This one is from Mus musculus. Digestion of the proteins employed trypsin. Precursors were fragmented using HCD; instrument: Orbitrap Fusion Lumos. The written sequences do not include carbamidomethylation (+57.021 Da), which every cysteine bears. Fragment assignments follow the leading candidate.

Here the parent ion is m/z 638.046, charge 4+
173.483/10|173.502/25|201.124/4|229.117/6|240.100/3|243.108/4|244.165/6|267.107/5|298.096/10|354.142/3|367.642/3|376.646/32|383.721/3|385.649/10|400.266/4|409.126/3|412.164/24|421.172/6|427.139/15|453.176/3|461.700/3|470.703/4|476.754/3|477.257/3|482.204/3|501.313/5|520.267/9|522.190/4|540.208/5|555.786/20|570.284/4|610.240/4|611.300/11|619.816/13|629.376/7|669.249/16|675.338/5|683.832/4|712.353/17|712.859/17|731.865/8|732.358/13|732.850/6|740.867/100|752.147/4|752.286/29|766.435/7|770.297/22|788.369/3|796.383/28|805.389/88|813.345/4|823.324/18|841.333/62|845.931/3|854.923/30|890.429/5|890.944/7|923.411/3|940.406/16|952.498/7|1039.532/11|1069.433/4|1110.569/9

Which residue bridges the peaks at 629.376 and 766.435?
A residue mass of 137.059, that of histidine (H), matches the observed gap of 137.059.

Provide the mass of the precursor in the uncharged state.
From (m/z − 1.00728) × 4 we get 2548.155 Da.

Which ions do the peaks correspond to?
244.165 y2 +PK; 400.266 y3 +R; 501.313 y4 +T; 629.376 y5 +Q; 766.435 y6 +H; 383.721 y6++; 952.498 y8 +GE; 476.754 y8++; 1039.532 y9 +S; 520.267 y9++; 1110.569 y10 +A; 555.786 y10++; 619.816 y11++ +Q; 683.832 y12++ +Q; 712.353 y13++ +G; 740.867 y14++ +G; 805.389 y15++ +E; 854.923 y16++ +V; 570.284 y16+++; 890.429 y17++ +A; 267.107 b2 +HE; 453.176 b4 +EG; 540.208 b5 +S; 669.249 b6 +E; 770.297 b7 +T; 385.649 b7++; 841.333 b8 +A; 421.172 b8++; 940.406 b9 +V; 470.703 b9++; 1069.433 b10 +E; 611.300 y11-NH3++; 675.338 y12-NH3++; 731.865 y14-H2O++; 732.358 y14-NH3++; 796.383 y15-H2O++; 845.931 y16-H2O++; 522.190 b5-H2O; 752.286 b7-H2O; 376.646 b7-H2O++; 823.324 b8-H2O; 412.164 b8-H2O++; 461.700 b9-H2O++; 201.124 int. VE-CO; 229.117 int. VE; 243.108 int. GGQ; 477.257 y8++ iso1; 712.859 y13++ iso1

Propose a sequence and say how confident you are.
HEEGSETAVEGGQQASGEHQTRPK, 99%

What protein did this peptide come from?
Rho GTPase-activating protein 6 (Arhgap6, O54834), residues 914 to 937.

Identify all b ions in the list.
b2, b4, b5, b6, b7, b8, b9 and b10.